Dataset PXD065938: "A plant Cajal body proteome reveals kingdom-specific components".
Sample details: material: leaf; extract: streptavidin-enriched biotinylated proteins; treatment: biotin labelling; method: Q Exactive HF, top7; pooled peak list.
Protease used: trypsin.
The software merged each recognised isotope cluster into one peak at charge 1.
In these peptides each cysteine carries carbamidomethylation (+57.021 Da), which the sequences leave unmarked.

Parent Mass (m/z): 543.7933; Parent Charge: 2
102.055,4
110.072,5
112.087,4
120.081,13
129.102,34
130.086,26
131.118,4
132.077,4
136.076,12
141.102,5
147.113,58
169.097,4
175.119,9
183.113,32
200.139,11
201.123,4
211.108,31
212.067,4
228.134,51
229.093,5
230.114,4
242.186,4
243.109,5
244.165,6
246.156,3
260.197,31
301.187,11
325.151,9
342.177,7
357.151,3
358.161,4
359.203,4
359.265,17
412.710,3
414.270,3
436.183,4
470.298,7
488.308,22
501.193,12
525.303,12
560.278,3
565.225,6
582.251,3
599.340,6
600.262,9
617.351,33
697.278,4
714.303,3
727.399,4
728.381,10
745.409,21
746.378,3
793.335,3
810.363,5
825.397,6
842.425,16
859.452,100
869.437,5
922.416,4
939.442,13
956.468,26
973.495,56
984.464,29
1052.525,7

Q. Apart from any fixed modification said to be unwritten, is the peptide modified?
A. No, none.

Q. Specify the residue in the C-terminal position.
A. K (lysine).

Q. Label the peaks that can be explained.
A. y1 +K (147.113), y2 +L (260.197), y3 +V (359.265), y4 +E (488.308), y5 +E (617.351), y6 +Q (745.409), y7 +N (859.452), y8 +N (973.495), b2 +LN (228.134), b3 +N (342.177), y1-H2O (129.102), y1-NH3 (130.086), y2-H2O (242.186), y4-H2O (470.298), y5-H2O (599.340), y6-H2O (727.399), y6-NH3 (728.381), y7-NH3 (842.425), y8-NH3 (956.468), b2-NH3 (211.108), b3-NH3 (325.151), b5-NH3 (582.251), b7-NH3 (810.363), a2 (200.139), int(NN) (229.093), int(NQ) (243.109), int(NNQ) (357.151), int(EEV) (358.161), int(NQEE) (501.193), imm E (102.055)

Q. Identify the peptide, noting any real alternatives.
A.
#1 LNNQEEVLK - 99%

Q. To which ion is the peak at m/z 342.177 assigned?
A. m/z 342.177 is assigned as b3, that is, the first 3 residues (LNN), charge 1+.